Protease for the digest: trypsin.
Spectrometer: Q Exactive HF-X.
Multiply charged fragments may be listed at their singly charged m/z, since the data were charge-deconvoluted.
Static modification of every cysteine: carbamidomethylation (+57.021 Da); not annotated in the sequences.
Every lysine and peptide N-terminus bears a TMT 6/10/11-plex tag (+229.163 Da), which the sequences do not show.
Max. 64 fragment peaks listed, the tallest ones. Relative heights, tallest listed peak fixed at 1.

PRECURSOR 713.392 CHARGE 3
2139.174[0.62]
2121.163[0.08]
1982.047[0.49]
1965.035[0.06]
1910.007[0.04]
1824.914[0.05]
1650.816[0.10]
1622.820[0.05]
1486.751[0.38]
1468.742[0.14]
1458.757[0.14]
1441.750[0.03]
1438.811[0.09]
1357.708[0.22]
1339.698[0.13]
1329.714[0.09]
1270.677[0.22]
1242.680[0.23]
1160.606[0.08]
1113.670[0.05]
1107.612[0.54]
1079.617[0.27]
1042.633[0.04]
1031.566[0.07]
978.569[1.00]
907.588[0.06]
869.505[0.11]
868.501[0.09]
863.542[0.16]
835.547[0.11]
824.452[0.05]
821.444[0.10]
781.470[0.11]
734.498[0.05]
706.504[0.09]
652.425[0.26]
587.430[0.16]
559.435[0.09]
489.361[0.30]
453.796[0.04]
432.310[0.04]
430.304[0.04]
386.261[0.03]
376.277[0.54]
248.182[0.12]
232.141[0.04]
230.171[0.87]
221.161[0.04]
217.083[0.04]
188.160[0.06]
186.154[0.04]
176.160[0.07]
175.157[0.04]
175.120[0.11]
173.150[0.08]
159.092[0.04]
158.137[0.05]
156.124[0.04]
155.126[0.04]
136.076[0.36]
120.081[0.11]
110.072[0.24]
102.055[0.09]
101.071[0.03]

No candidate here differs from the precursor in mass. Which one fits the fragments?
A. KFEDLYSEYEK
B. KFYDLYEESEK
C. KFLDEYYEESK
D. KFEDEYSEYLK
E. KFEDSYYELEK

D

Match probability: 99%
Peaks accounted for:
376.28 y1
489.36 y2
652.43 y3
781.47 y4
868.50 y5
1031.57 y6
1160.61 y7
587.43 b1
734.50 b2
863.54 b3
978.57 b4
1107.61 b5
1270.68 b6
1357.71 b7
1486.75 b8
1339.70 b7-H2O
1468.74 b8-H2O
559.44 a1
706.50 a2
835.55 a3
1079.62 a5
1242.68 a6
1329.71 a7
1458.76 a8
217.08 internal-SE
102.06 immonium E
120.08 immonium F
136.08 immonium Y
230.17 cleaved tag